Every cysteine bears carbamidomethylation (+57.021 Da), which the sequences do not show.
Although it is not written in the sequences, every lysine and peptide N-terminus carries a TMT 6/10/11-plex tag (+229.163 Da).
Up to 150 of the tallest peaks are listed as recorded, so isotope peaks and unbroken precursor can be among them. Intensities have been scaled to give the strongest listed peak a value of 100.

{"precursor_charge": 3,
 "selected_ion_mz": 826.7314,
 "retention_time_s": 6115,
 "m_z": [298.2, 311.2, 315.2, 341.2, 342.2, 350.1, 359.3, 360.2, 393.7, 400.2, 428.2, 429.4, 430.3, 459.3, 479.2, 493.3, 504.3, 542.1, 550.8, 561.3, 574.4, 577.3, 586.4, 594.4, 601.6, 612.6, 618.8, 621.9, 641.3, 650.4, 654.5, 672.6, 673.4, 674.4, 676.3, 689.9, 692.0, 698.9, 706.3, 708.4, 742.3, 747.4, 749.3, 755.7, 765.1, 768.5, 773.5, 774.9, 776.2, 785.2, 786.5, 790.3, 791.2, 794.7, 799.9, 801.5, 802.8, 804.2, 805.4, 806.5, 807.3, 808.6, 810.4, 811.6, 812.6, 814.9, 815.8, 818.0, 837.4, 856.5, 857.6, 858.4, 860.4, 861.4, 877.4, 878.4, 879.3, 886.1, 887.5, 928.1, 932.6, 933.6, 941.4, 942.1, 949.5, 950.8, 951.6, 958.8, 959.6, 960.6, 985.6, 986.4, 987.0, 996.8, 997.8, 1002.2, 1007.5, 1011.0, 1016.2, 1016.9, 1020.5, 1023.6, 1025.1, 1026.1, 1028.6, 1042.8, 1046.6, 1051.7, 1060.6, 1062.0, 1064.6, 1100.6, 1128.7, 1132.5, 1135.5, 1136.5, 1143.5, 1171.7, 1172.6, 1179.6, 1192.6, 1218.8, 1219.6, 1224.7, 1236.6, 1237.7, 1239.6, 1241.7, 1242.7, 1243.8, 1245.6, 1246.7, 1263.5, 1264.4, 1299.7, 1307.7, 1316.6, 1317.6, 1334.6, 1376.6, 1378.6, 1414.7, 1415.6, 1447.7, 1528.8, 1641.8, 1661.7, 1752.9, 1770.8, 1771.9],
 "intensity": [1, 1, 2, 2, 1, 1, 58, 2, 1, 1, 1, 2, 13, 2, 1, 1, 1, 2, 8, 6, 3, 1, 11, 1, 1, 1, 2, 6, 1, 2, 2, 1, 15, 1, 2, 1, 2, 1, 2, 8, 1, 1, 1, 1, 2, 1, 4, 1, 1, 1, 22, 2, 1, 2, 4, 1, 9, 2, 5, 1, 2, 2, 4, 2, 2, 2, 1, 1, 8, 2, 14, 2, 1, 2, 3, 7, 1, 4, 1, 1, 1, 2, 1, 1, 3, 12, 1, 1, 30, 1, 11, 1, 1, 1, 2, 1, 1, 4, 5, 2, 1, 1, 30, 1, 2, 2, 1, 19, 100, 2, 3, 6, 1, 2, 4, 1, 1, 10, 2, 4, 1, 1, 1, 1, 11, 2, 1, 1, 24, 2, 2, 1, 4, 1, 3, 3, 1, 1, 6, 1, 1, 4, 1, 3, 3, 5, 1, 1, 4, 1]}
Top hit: TQDVLAQDAAGDNLEM[Oxidation]MAPSR - probable, 95%; alternatively TQDVLAQDAAGDNLEMM[Oxidation]APSR - unlikely, 5%
Formula: C98[13C]4H169N28[15N]O38S2
Share of listed intensity explained: 74%
Protein match: Centrosomal protein of 131 kDa (CEP131, Q9UPN4)
Labelled peaks, taking the likeliest candidate: y3 359.3; y3 13C 360.2; y4 430.3; b8++ 550.8; y5 561.3; b3 574.4; b9++ 586.4; y11++ 618.8; b10++ 621.9; y12++ 654.5; b4 673.4; b4 13C 674.4; y6 708.4; b13++ 765.1; b5 786.5; y15-NH3++ or y15-H2O++ 802.8; y7 837.4; b6 857.6; b6 13C 858.4; b15++ 886.1; b16-H2O++ 950.8; b16++ 959.6; b7 985.6; b17++ 1025.1; b18-H2O++ 1051.7; b18++ 1060.6; y9 1064.6; b8 1100.6; b9 1171.7; b9 13C 1172.6; y10 1179.6; y11 1236.6; y11 13C 1237.7; b10 1242.7; b10 13C 1243.8; b11 1299.7; y12 1307.7; b12 1414.7; b12 13C 1415.6; b13 1528.8; b14 1641.8; b15 1770.8; b15 13C 1771.9

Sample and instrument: The biological material was derived from Homo sapiens. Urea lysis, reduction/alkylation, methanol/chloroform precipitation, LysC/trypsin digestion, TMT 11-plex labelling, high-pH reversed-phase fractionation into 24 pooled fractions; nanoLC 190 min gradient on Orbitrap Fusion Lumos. Sample details: run type: fraction series; strain: Jurkat; material: cells; health: T-cell acute lymphoblastic leukemia cell line; time: 4 hours; tmt channels: vehicle (DMSO) x3, ALV1 1 µM, ALV2 1 µM; fraction: 22. Enzyme: trypsin. Precursors were fragmented using CID; instrument: Orbitrap Fusion Lumos. The fragment scans are low resolution (about ±0.5 m/z).